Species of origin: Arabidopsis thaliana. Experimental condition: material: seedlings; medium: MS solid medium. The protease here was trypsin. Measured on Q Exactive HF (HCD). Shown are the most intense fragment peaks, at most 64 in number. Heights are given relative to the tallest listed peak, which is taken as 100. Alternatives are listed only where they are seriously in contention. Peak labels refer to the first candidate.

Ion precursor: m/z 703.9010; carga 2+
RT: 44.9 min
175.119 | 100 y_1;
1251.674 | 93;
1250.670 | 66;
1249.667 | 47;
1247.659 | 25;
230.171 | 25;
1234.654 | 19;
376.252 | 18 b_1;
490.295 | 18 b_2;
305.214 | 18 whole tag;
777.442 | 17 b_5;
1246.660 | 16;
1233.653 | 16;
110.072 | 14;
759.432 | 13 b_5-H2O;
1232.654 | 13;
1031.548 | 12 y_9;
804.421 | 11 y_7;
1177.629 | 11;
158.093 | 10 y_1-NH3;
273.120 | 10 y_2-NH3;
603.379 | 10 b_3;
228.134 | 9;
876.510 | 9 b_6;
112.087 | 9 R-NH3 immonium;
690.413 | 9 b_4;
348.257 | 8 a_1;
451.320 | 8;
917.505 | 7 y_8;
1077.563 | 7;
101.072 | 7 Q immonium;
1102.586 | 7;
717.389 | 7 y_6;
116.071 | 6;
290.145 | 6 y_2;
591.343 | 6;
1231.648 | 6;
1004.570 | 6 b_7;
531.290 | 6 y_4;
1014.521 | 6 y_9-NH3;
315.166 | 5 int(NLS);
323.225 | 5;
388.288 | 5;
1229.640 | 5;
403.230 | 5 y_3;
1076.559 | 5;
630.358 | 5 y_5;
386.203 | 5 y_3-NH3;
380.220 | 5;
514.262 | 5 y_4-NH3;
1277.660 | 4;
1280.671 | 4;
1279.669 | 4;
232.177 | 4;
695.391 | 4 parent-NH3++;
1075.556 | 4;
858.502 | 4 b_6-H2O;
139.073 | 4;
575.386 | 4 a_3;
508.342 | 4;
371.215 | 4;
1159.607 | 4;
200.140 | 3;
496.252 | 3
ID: [TMTpro]-ANLSSVQIDR (confidence 99%)
Modifications: a TMTpro tag on the N-terminus
Calculated mass: 1405.7850 Da
Stretches of unproven order: none